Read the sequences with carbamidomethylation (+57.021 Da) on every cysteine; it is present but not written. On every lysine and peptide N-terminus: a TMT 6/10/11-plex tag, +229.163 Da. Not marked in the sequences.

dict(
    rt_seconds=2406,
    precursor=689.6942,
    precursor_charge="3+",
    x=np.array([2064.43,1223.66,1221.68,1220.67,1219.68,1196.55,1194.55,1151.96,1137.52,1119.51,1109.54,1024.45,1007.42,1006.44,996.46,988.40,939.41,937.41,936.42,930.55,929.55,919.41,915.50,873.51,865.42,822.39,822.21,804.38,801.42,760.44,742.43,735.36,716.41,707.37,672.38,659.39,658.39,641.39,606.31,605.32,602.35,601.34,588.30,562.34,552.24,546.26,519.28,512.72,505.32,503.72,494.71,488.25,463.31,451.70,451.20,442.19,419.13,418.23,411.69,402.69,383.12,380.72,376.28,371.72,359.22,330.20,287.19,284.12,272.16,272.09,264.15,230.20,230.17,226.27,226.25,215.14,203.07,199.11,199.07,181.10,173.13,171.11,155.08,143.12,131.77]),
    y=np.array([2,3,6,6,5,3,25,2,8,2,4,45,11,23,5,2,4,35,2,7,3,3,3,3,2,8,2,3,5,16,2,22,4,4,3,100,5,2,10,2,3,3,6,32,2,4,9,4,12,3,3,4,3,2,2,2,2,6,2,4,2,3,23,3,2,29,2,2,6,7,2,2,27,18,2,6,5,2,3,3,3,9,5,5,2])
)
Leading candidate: GMTSESDSIGLTPGEK
Confidence: 0.99
Modified residues: only the fixed ones
Calculated mass: 2066.0607 Da
Cleavages seen: 15 of 15
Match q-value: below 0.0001
From protein: DNA mismatch repair protein Msh6 (MSH6, P52701)
Species: Homo sapiens
Interpreted peaks: internal IG-CO 143.12; internal PG 155.08; internal IG 171.11; internal TP-H2O 181.10; internal TP 199.11; internal SD 203.07; internal LT 215.14; intact tag 230.17; internal GLT 272.16; internal PGE 284.12; b1 287.19; y4²⁺ 330.20; y5-H2O²⁺ 371.72; y1 376.28; y5²⁺ 380.72; b2 418.23; y2 505.32; b3 519.28; y3 562.34; b4-H2O 588.30; b4 606.31; y4 659.39; b5 735.36; y5-H2O 742.43; y5 760.44; b6 822.39; y6 873.51; y7 930.55; b7 937.41; b8-H2O 1006.44; b8 1024.45; b9-H2O 1119.51; b9 1137.52; b10 1194.55

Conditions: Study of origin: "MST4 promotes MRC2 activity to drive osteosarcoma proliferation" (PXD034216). The sample is from Homo sapiens. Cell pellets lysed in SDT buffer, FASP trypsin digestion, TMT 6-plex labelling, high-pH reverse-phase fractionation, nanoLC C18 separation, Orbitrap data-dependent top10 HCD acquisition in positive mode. Sample conditions: strain: SaOS-2; material: osteosarcoma cells; tmt mix: MST4 overexpression and empty vector control, three replicates each. Digest: trypsin. Peptides were fragmented with HCD and the spectra were recorded on Orbitrap Fusion.